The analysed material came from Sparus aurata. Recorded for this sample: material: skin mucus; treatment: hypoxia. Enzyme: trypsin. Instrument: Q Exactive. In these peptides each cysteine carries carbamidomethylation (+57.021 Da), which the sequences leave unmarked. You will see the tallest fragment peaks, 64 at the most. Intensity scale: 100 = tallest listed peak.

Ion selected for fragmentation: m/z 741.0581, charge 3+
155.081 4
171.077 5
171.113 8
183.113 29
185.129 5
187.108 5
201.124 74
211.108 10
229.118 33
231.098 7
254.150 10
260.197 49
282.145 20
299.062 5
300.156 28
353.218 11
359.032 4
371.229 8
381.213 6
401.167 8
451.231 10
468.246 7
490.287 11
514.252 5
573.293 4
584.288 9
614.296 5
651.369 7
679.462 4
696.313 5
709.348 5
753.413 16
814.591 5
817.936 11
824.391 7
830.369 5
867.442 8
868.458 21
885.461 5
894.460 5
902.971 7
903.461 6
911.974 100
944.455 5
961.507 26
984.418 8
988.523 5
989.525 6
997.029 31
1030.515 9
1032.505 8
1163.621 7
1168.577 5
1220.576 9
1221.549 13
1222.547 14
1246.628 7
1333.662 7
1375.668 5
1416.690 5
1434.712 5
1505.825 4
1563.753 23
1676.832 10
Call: EVAVSTETLQTSRSEITEIK
ID confidence: 0.99
Modified residues: none; Elemental formula: C93H161N25O37; Calculated monoisotopic mass: 2220.1485 Da; Mass error: +1.8 ppm; Intensity explained: 63%; Cleavages seen: 10 of 19; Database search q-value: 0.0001; Species: Sparus aurata; Residues the ladder does not order: E1-V2, T8-Q10, T11-S12, R13-I16, T17-E18, I19-K20
Ions assigned:
mz,ion
260.197,y2
490.287,y4
1163.621,y10
1505.825,y13
753.413,y13++
817.936,y14++
868.458,y15++
911.974,y16++
961.507,y17++
997.029,y18++
229.118,b2
300.156,b3
1246.628,b12
371.229,y3-H2O
902.971,y16-H2O++
903.461,y16-NH3++
988.523,y18-NH3++
211.108,b2-H2O
282.145,b3-H2O
381.213,b4-H2O
468.246,b5-H2O
201.124,a2
171.113,int. VA
187.108,int. VS
231.098,int. TE